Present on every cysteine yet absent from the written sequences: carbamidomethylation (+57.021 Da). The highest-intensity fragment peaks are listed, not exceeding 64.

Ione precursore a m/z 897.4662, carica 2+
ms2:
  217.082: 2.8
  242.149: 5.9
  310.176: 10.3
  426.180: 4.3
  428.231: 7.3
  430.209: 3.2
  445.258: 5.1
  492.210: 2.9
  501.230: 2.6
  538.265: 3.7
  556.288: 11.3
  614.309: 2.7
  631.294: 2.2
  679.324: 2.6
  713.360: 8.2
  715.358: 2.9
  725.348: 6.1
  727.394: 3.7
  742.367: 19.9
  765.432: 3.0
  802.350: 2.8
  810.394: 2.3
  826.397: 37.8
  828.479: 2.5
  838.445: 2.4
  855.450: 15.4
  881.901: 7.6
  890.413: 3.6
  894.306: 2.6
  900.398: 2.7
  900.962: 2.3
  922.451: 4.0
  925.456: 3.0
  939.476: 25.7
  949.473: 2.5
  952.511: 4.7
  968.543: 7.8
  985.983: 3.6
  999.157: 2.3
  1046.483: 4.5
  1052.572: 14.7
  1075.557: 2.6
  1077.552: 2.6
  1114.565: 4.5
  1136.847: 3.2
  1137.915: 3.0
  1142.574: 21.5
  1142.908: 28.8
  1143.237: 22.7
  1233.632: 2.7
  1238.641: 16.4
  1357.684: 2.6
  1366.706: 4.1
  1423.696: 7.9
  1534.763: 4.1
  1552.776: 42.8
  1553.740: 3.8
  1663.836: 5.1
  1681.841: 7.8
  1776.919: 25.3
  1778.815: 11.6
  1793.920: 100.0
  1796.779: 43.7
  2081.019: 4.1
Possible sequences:
* LQWQWLLNSDTVYK: 0.99
Mass error: +1.7 ppm | Share of listed intensity explained: 53% | Bonds covered: 7 of 13 | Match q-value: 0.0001 | Neutral mass: 1792.918 Da
Fragment matches: 242.149 (b2) | 310.176 (y2) | 428.231 (b3) | 556.288 (b4) | 614.309 (int(WQWL)) | 725.348 (b5-17) | 742.367 (b5) | 826.397 (y7) | 855.450 (b6) | 922.451 (y8-17) | 939.476 (y8) | 968.543 (b7) | 1052.572 (y9) | 1238.641 (y10) | 1366.706 (y11) | 1534.763 (y12-18) | 1552.776 (y12) | 1793.920 (parent)

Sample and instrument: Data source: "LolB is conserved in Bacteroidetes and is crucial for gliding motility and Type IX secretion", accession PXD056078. Sampled organism(s): Flavobacterium johnsoniae. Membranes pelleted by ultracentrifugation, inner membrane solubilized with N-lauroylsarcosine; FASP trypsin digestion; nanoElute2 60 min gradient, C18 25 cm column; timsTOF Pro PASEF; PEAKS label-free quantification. Digestion of the proteins employed trypsin. MS used: timsTOF Pro.